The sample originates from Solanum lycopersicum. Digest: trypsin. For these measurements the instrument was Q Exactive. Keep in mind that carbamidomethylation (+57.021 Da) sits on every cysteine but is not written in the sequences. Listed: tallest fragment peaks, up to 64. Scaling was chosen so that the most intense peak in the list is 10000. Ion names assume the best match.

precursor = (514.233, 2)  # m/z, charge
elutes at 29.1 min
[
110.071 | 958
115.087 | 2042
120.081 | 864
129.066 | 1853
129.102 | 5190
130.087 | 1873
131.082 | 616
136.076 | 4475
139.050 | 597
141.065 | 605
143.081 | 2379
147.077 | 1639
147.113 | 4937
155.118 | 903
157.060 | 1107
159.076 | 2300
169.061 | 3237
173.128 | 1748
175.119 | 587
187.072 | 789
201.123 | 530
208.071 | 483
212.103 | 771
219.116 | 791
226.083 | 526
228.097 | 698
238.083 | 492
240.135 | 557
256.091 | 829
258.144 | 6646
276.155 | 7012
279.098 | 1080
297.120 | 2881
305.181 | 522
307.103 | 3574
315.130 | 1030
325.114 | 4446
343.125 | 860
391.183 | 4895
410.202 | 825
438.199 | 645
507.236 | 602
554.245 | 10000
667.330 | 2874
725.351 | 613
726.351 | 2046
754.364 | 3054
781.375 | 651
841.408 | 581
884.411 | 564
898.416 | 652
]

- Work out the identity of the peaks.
  147.113 y1 +K
276.155 y2 +E
391.183 y3 +D
554.245 y4 +Y
667.330 y5 +L
754.364 y6 +S
898.416 y8 +GS
187.072 b2 +EG
129.102 y1-H2O
130.087 y1-NH3
258.144 y2-H2O
169.061 b2-H2O
256.091 b3-H2O
343.125 b4-H2O
159.076 a2
173.128 internal SL-CO
201.123 internal SL
279.098 internal YD
136.076 imm Y

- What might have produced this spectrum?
  1. EGSSLYDEK, almost certain

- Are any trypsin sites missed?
  The peptide contains none.